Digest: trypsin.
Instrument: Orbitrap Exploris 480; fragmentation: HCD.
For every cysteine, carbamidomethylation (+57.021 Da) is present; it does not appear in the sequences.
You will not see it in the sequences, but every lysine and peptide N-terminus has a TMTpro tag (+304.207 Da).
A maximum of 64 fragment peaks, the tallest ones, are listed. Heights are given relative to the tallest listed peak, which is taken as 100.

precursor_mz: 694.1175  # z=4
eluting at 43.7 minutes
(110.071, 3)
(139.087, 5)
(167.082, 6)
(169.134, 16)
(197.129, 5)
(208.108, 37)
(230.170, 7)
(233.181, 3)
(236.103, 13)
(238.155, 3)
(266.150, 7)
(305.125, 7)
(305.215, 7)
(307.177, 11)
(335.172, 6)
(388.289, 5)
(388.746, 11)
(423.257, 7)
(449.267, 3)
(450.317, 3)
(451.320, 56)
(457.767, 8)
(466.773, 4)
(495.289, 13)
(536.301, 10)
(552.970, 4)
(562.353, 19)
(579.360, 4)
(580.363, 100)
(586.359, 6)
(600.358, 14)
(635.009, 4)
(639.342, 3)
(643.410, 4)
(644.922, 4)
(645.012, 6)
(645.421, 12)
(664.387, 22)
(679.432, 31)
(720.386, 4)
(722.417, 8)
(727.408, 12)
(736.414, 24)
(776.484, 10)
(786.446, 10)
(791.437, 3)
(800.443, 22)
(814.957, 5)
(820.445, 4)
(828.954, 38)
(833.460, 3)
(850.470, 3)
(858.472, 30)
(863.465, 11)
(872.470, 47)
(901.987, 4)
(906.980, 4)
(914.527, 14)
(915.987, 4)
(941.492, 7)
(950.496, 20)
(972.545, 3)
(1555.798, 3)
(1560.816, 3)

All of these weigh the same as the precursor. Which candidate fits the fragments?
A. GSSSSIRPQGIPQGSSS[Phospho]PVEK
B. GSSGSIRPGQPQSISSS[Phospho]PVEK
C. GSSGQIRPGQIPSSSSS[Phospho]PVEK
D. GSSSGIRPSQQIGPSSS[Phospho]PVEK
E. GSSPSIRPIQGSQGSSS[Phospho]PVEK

E, which is GSSPSIRPIQGSQGSSS[Phospho]PVEK. Matching the b and y ions to the spectrum gives 12 for A, 10 for B, 10 for C, 10 for D and 16 for E.

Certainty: near certain
Explained peaks: 451.32 is y1; 580.36 is y2; 679.43 is y3; 776.48 is y4; 388.75 is y4++; 449.27 is b2; 536.30 is b3; 720.39 is b5; 495.29 is b7++; 600.36 is b9++; 664.39 is b10++; 736.41 is b12++; 800.44 is b13++; 828.95 is b14++; 872.47 is b15++; 915.99 is b16++; 562.35 is y2-H2O; 423.26 is y5-H3PO4++; 466.77 is y6-H3PO4++; 972.55 is b7-NH3; 727.41 is b12-H2O++; 791.44 is b13-H2O++; 820.45 is b14-NH3++; 863.47 is b15-H2O++; 906.98 is b16-H2O++; 950.50 is b17-H3PO4++; 169.13 is internal PV-CO; 197.13 is internal PV; 305.22 is whole tag